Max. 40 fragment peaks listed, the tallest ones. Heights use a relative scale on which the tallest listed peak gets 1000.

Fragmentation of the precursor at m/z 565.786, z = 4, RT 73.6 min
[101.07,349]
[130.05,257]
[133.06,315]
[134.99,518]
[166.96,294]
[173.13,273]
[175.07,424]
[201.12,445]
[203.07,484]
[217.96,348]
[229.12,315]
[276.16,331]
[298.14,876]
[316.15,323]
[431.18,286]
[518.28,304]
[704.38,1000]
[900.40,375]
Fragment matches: 276.16 = y2, 518.28 = y4, 704.38 = y6, 203.07 = b2, 316.15 = b3, 431.18 = b4, 298.14 = b3-H2O, 175.07 = a2, 173.13 = internal SL-CO, 201.12 = internal SL, 229.12 = internal LD, 101.07 = imm. Q
Proposed peptide: DSLDPSFTHAMQLLSVEIEK
Match probability: 0.90
Close rivals: none
Elemental formula: C99H158N24O34S
Cleavages seen: 6 of 19
Protein: KH domain-containing, RNA-binding, signal transduction-associated protein 1 (Khdrbs1, Q60749)
Protein positions: 112-131
Observed mass: 2259.115 Da
Order taken from the database: D1-S2, P5-L14, S15-V16, E17-I18, E19-K20

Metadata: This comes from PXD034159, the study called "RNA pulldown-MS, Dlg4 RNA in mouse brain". organism=Mus musculus. The sample: material: brain lysate; extract: RNA pulldown eluate (biotin elution). The digestion used trypsin. Spectra from Q Exactive HF.